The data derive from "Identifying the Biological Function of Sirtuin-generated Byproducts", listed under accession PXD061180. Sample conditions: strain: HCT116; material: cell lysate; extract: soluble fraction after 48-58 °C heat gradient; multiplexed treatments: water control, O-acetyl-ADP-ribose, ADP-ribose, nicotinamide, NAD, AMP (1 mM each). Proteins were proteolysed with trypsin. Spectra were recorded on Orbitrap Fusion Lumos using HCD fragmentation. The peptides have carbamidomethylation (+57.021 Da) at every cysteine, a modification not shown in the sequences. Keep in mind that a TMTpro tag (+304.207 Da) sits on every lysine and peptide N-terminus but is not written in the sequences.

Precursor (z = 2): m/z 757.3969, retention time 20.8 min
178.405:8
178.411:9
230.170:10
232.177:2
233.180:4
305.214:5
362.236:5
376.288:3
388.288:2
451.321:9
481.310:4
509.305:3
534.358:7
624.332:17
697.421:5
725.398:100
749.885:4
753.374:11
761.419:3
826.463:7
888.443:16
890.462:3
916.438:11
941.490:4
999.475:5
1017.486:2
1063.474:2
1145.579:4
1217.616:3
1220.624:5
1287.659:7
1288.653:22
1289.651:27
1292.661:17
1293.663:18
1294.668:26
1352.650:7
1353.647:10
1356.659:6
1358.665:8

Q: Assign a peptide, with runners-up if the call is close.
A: GFDEYM(ox)K - 99%

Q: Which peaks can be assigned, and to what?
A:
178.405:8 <none>
178.411:9 <none>
230.170:10 <none>
232.177:2 <none>
233.180:4 <none>
305.214:5 <cleaved tag>
362.236:5 <b1>
376.288:3 <none>
388.288:2 <none>
451.321:9 <y1>
481.310:4 <a2>
509.305:3 <b2>
534.358:7 <y2-CH4SO>
624.332:17 <b3>
697.421:5 <y3-CH4SO>
725.398:100 <precursor-CH4SO^2+>
749.885:4 <none>
753.374:11 <b4>
761.419:3 <y3>
826.463:7 <y4-CH4SO>
888.443:16 <a5>
890.462:3 <y4>
916.438:11 <b5>
941.490:4 <y5-CH4SO>
999.475:5 <b6-CH4SO>
1017.486:2 <none>
1063.474:2 <b6>
1145.579:4 <none>
1217.616:3 <none>
1220.624:5 <none>
1287.659:7 <none>
1288.653:22 <none>
1289.651:27 <none>
1292.661:17 <none>
1293.663:18 <none>
1294.668:26 <none>
1352.650:7 <none>
1353.647:10 <none>
1356.659:6 <none>
1358.665:8 <none>

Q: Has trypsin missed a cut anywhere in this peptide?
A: No, none.

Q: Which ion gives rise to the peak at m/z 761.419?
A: Ion y3 is the peak at m/z 761.419: the last 3 residues (YMK), charge 1+.

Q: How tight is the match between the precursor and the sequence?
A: Compared with the calculated m/z (757.3963), the error amounts to +0.8 ppm.